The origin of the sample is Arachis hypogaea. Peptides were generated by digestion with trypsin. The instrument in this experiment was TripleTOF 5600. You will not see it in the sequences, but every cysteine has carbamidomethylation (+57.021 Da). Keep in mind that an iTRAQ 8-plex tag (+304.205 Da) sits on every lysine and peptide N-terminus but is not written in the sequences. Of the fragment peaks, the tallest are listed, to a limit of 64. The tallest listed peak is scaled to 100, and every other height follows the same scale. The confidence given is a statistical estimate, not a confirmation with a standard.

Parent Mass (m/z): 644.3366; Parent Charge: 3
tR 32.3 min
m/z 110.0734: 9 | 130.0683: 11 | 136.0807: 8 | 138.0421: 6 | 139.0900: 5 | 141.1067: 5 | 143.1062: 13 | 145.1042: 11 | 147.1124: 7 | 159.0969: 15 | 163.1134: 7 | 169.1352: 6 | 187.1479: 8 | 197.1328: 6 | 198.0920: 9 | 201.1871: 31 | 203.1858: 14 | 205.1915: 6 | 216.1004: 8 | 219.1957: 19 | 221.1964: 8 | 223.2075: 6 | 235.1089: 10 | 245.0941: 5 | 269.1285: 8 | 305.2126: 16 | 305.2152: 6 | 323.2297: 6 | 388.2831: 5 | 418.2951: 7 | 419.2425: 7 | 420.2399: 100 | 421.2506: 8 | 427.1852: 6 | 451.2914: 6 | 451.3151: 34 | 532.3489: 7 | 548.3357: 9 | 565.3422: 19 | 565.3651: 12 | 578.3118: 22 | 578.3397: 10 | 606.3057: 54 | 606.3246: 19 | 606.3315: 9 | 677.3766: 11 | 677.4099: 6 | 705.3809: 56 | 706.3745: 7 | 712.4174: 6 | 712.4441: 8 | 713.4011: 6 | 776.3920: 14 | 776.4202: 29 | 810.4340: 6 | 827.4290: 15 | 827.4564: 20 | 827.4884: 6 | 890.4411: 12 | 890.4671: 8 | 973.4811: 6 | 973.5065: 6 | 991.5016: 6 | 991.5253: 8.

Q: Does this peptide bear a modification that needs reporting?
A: Nope.

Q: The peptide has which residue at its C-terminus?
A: The residue is lysine (K).

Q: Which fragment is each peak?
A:
y1	451.3151
y2	565.3651
y3	712.4174
y4	827.4564
y7++	578.3118
b1	420.2399
b2	606.3246
b3	705.3809
b4	776.4202
b5	890.4671
b6	991.5253
y2-NH3	548.3357
y4-NH3	810.4340
b6-H2O	973.5065
cleaved tag	305.2126

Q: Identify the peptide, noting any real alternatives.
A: DWVANTLDFNK
Reliability: 99%

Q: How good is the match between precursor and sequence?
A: Error -27.4 ppm vs. calculated m/z 644.3543.

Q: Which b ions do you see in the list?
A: b1, b2, b3, b4, b5 and b6.

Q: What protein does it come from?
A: alpha-1,2-Mannosidase (Ahy_B09g094589, A0A444XBN3), residues 171 to 181.

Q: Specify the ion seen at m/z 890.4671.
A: The m/z 890.4671 peak is b5, meaning the first 5 residues (DWVAN), charge 1+.